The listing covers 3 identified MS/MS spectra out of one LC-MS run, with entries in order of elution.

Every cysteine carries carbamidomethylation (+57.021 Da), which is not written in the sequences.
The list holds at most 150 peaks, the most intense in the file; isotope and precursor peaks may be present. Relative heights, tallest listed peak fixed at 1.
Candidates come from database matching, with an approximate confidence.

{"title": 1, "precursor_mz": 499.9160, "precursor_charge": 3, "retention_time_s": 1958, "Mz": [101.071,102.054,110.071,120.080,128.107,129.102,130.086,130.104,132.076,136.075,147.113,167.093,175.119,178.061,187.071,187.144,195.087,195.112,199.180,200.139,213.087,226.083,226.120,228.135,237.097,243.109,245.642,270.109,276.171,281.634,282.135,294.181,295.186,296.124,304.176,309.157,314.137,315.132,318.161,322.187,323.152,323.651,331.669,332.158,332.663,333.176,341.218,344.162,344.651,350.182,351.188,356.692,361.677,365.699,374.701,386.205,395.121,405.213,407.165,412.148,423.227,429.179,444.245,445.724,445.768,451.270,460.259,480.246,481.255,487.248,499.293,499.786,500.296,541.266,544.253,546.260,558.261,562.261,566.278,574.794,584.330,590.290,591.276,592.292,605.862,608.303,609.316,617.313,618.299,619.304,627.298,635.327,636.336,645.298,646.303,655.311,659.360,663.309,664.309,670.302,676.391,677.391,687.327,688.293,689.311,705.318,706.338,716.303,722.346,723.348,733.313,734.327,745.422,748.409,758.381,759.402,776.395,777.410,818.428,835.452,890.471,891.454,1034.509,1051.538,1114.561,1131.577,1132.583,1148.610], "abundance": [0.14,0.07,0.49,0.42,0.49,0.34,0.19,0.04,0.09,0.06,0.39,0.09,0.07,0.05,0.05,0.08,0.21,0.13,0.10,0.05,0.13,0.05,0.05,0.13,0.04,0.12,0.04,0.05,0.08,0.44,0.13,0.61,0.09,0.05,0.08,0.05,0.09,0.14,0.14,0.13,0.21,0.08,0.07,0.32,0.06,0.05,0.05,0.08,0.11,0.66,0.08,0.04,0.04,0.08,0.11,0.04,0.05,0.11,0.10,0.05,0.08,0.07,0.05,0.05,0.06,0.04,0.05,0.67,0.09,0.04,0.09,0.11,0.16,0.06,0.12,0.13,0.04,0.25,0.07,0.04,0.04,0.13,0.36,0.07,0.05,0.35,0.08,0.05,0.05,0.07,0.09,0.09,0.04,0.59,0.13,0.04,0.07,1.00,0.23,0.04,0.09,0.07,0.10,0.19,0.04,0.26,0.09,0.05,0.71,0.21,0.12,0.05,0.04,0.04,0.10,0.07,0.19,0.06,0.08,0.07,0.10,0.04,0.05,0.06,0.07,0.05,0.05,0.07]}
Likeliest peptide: (ac)-LGHPDTLNQGEFK - 99%
Matched peaks: immonium Q = 101.07; immonium E = 102.05; immonium H = 110.07; immonium F = 120.08; a1 = 128.11; y1-H2O = 129.10; y1-NH3 = 130.09; y1-H2O M+1 = 130.10; y1 = 147.11; internal GH-CO = 167.09; internal GE = 187.07; internal GH = 195.09; b2-H2O = 195.11; internal LN-CO = 200.14; internal PD = 213.09; internal LN = 228.14; internal NQ = 243.11; y2-H2O = 276.17; b5²⁺ = 281.63; b5²⁺ M+1 = 282.14; y2 = 294.18; y2 M+1 = 295.19; internal PDT-H2O = 296.12; internal PDT = 314.14; internal QGE = 315.13; a3 = 322.19; b6-H2O²⁺ = 323.15; b6-H2O²⁺ M+1 = 323.65; b6²⁺ = 332.16; b6²⁺ M+1 = 332.66; b3 = 350.18; b3 M+1 = 351.19; y6²⁺ = 361.68; y3-H2O = 405.21; internal GHPD = 407.17; y3 = 423.23; b8²⁺ = 445.72; y4 = 480.25; b5-H2O = 544.25; b5 = 562.26; y5-H2O = 590.29; y5-NH3 = 591.28; y5 = 608.30; b6-H2O = 645.30; b6-H2O M+1 = 646.30; b6 = 663.31; b6 M+1 = 664.31; y6-NH3 = 705.32; y6 = 722.35; y6 M+1 = 723.35; b7-H2O = 758.38; b7 = 776.40

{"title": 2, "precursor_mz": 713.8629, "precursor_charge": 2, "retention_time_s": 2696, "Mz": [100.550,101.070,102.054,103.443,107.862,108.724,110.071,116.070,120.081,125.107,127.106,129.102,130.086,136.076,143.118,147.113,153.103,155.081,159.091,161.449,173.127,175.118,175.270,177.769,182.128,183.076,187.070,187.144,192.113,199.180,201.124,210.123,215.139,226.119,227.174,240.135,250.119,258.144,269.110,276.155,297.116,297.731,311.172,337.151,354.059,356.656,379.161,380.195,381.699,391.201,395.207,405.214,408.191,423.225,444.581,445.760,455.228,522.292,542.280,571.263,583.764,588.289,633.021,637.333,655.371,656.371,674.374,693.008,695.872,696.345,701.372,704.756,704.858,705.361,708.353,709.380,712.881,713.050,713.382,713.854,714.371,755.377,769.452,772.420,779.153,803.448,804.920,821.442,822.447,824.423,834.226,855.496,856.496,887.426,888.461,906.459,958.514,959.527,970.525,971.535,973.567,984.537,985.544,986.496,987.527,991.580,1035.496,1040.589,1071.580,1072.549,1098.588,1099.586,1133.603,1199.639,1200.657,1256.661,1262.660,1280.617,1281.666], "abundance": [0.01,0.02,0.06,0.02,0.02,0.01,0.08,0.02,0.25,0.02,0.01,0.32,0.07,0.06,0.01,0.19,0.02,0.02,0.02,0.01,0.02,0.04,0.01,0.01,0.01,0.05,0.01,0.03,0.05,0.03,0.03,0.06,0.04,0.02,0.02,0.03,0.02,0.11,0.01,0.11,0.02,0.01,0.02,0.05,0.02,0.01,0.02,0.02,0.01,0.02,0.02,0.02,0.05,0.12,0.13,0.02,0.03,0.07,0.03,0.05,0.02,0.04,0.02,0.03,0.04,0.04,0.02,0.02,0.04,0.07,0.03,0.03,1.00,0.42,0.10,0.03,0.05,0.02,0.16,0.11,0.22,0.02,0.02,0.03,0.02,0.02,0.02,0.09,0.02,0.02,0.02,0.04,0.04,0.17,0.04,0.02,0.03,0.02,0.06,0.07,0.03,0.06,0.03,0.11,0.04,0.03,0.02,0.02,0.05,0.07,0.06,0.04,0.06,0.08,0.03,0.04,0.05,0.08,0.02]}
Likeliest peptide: (ac)-KGTNYLADVFEK - 99%
Matched peaks: immonium E = 102.05; immonium F = 120.08; y1-H2O = 129.10; y1-NH3 = 130.09; immonium Y = 136.08; a1 = 143.12; y1 = 147.11; internal AD = 187.07; b2-H2O = 210.12; y2-H2O = 258.14; y2 = 276.16; b3-H2O = 311.17; internal TNY = 379.16; y3-H2O = 405.21; y3 = 423.23; y4 = 522.29; prec-H2O²⁺ = 704.86; prec-H2O²⁺ M+1 = 705.36; y6 = 708.35; y7 = 821.44; y7 M+1 = 822.45; b8-H2O = 887.43; b9-H2O = 986.50; b11 = 1280.62

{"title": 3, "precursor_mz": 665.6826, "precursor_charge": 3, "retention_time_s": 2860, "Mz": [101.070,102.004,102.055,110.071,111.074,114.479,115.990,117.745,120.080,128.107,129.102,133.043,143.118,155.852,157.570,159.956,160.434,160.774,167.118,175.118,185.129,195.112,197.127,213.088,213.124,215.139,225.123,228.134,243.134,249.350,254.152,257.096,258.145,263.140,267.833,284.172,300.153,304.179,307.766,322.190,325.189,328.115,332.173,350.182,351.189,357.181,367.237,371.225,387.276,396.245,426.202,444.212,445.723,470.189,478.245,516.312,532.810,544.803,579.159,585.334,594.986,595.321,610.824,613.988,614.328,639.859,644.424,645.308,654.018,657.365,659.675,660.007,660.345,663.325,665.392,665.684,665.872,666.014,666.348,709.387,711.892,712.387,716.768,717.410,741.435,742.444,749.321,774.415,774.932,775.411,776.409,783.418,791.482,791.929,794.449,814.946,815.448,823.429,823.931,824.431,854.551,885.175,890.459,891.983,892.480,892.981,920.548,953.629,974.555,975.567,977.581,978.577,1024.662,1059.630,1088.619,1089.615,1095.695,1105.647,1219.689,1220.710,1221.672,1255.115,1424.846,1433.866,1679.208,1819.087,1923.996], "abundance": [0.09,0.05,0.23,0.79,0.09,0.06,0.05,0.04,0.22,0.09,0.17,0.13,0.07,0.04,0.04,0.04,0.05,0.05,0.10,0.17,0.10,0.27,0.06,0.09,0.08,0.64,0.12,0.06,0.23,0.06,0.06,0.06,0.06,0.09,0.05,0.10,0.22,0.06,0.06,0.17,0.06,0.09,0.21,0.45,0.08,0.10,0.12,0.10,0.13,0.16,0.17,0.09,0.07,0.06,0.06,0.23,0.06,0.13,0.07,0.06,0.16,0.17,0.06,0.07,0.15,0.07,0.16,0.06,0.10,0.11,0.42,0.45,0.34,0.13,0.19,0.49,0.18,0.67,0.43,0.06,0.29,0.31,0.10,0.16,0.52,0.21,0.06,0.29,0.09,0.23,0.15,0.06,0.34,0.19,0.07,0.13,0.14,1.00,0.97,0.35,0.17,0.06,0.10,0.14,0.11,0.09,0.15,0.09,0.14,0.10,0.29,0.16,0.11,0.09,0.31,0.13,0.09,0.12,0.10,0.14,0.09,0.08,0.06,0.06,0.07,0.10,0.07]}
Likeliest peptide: (ac)-LGHPDTLNQGEFKELVR - 90%
Matched peaks: immonium Q = 101.07; immonium E = 102.06; immonium H = 110.07; immonium H M+1 = 111.07; immonium F = 120.08; a1 = 128.11; y1 = 175.12; a2 = 185.13; b2-H2O = 195.11; b2 = 213.12; a3 = 322.19; b3-H2O = 332.17; b3 = 350.18; b3 M+1 = 351.19; y3 = 387.28; y6²⁺ = 396.25; internal DTLN = 444.21; b8²⁺ = 445.72; y4 = 516.31; y16³⁺ = 613.99; b6-H2O = 645.31; prec-H2O³⁺ = 659.68; prec-H2O³⁺ M+1 = 660.01; prec-H2O³⁺ M+2 = 660.35; prec³⁺ = 665.68; prec³⁺ M+1 = 666.01; prec³⁺ M+2 = 666.35; y6 = 791.48; y14²⁺ = 823.43; y14²⁺ M+1 = 823.93; y14²⁺ M+2 = 824.43

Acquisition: The origin of the sample is Homo sapiens. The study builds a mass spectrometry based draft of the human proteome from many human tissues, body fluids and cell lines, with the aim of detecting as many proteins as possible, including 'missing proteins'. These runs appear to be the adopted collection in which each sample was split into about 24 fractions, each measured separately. Enzyme used for proteolysis: trypsin. Method used for fragmentation: HCD.